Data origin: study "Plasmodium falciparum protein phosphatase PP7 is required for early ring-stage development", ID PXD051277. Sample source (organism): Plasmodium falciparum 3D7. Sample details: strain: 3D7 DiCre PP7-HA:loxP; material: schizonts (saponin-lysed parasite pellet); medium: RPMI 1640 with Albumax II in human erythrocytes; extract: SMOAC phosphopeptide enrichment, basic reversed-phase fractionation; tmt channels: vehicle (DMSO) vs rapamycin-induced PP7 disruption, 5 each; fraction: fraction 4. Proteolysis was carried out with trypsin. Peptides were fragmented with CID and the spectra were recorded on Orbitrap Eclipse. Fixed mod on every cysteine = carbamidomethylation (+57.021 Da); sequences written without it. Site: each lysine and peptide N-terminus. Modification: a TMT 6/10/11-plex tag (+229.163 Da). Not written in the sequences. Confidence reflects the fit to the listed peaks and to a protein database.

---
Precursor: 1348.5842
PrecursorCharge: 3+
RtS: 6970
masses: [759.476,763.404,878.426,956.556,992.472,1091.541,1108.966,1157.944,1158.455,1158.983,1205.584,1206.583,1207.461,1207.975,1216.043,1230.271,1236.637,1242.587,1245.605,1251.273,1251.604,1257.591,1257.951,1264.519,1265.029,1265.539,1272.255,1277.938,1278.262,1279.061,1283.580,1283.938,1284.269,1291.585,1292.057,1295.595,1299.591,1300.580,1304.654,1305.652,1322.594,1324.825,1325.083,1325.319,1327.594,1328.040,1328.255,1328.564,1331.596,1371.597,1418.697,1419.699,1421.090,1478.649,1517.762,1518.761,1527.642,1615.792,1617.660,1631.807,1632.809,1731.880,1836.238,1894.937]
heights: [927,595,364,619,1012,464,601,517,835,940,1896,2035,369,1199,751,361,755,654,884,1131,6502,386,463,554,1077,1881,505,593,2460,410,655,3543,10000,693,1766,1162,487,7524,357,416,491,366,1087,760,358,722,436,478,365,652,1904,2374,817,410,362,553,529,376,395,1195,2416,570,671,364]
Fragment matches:
763.404  y4
878.426  y5 +D
992.472  y6 +N
1091.541  y7 +V
1205.584  y8 +N
1304.654  y9 +V
1418.697  y10 +N
1517.762  y11 +V
1631.807  y12 +N
759.476  b3 +KGD
956.556  b5-98
1236.637  b7-98
1206.583  y8 iso1
1305.652  y9 iso1
1419.699  y10 iso1
1518.761  y11 iso1
Top hit: KGDNT[Phospho]S[Phospho]LS[Phospho]DM[Oxidation]EEEYVNVNVNVNDEEEK
Assignment confidence: likely
Other candidates: KGDNT[Phospho]S[Phospho]LSDM[Oxidation]EEEY[Phospho]VNVNVNVNDEEEK - long shot
Same sequence; the site is what is uncertain.